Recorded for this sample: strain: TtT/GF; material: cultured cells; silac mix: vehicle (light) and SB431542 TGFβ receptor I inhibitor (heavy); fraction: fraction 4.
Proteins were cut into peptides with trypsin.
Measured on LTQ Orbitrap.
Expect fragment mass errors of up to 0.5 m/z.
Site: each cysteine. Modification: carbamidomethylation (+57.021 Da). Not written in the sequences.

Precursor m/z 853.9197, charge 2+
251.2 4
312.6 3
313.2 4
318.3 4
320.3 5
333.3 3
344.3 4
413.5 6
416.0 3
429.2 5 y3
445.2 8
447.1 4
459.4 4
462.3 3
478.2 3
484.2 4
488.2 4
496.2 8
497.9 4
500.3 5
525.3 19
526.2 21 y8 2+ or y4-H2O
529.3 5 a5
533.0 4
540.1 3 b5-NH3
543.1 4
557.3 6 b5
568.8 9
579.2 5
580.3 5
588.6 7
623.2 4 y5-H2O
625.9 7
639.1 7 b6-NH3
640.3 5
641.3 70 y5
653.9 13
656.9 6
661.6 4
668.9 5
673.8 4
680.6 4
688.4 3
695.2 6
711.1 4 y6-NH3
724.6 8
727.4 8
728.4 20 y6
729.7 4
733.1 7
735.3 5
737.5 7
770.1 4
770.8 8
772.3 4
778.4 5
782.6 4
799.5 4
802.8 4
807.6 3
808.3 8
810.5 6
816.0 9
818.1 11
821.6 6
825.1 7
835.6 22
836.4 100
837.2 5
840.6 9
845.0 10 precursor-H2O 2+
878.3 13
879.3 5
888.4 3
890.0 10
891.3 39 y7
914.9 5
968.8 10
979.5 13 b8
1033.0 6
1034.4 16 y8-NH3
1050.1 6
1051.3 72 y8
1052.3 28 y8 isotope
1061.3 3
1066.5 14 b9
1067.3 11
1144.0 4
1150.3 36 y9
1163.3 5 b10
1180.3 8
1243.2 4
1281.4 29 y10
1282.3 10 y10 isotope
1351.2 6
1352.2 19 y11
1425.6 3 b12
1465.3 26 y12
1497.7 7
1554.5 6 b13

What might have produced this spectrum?
IQLAMVCYSPDFEK[Label:13C(6)]
Probability correct: 0.99
Also possible: -

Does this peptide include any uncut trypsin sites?
Missed sites: 0.